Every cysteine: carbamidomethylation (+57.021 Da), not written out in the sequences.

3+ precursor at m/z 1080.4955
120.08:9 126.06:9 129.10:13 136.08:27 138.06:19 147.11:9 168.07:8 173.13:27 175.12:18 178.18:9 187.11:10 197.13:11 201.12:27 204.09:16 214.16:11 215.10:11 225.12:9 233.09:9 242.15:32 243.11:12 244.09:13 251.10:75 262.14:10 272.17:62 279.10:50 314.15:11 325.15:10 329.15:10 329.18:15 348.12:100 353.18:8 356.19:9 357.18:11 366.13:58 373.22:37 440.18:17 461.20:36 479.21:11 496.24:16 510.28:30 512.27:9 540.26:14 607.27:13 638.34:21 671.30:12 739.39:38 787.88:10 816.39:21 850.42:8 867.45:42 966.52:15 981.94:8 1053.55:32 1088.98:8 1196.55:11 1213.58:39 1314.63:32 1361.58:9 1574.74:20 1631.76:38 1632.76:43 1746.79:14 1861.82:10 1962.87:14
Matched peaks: 175.12 y1 +R, 272.17 y2 +P, 373.22 y3 +T, 510.28 y4 +H, 638.34 y5 +Q, 739.39 y6 +T, 867.45 y7 +Q, 966.52 y8 +V, 1053.55 y9 +S, 1213.58 y10 +C, 1314.63 y11 +T, 1574.74 y13 +PY, 787.88 y13^2, 1631.76 y14 +G, 816.39 y14^2, 1746.79 y15 +D, 1861.82 y16 +D, 1962.87 y17 +T, 981.94 y17^2, 1088.98 y19^2 +DV, 279.10 b2 +DY, 366.13 b3 +S, 479.21 b4 +L, 607.27 b5 +Q, 356.19 y3-17, 850.42 y7-17, 1196.55 y10-17, 348.12 b3-18, 461.20 b4-18, 251.10 a2, 173.13 int SL-28, 187.11 int SV, 201.12 int SL, 214.16 int LQ-28, 215.10 int N[Deamidated]V, 242.15 int LQ, 244.09 int QN[Deamidated], 329.18 int SLQ, 357.18 int IQN[Deamidated], 136.08 Imm-Y, 1632.76 y14 13C
Peptide candidates:
1. DYSLQIQN[Deamidated]VDVTDDGPYTCSVQTQHTPR with an M+1 precursor: 0.65
2. DYSLQIQ[Deamidated]NVDVTDDGPYTCSVQTQHTPR with an M+1 precursor: 0.20
Measured neutral mass: 3238.465 Da (M+1 peak)

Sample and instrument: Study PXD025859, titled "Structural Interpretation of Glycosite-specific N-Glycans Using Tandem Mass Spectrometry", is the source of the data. Recorded for this sample: organism: Mus musculus; material: brain; treatment: hexosaminidase. Digest: trypsin. The spectra come from Orbitrap Fusion Lumos, and fragmentation was by HCD.